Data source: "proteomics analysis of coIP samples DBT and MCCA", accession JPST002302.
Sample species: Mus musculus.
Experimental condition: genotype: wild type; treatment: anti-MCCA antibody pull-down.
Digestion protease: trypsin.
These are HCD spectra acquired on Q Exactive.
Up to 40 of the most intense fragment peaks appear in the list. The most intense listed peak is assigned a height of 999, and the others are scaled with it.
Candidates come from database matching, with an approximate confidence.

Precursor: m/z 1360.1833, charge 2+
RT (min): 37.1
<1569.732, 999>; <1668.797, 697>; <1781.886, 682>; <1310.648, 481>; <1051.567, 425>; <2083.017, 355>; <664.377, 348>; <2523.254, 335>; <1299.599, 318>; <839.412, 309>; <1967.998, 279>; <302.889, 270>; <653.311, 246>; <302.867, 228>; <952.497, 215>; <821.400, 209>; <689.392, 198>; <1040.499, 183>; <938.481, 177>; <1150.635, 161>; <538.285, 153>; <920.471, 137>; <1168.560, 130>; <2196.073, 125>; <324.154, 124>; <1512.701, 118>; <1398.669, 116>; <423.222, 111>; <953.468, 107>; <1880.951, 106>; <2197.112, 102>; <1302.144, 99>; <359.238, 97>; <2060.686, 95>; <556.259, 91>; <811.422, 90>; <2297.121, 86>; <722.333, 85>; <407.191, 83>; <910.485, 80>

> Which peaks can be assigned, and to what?
324.15: internal PPE, 359.24: y3+, 423.22: b4+, 538.29: internal PPETI, 556.26: internal PETID, 653.31: internal PPETID, 664.38: y6+, 811.42: a8+, 821.40: b8-H2O+, 839.41: b8+, 910.49: a9+, 920.47: b9-H2O+, 938.48: b9+, 953.47: y9+, 1040.50: y10+, 1051.57: b10+, 1150.64: b11+, 1168.56: y11+, 1299.60: y12+, 1302.14: y25-NH3++, 1310.65: y25++, 1398.67: y13+, 1512.70: y14+, 1569.73: y15+, 1668.80: y16+, 1781.89: y17+, 1880.95: y18+, 1968.00: y19+, 2083.02: y20+, 2196.07: y21+, 2297.12: y22+, 2523.25: y24+

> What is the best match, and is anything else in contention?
{"VPPETIDSVIVGNVMQSSSDAAYLAR": 0.99}

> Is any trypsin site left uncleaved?
Missed cleavages: none.

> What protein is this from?
3-ketoacyl-CoA thiolase, mitochondrial (Acaa2, Q8BWT1), residues 46 to 71.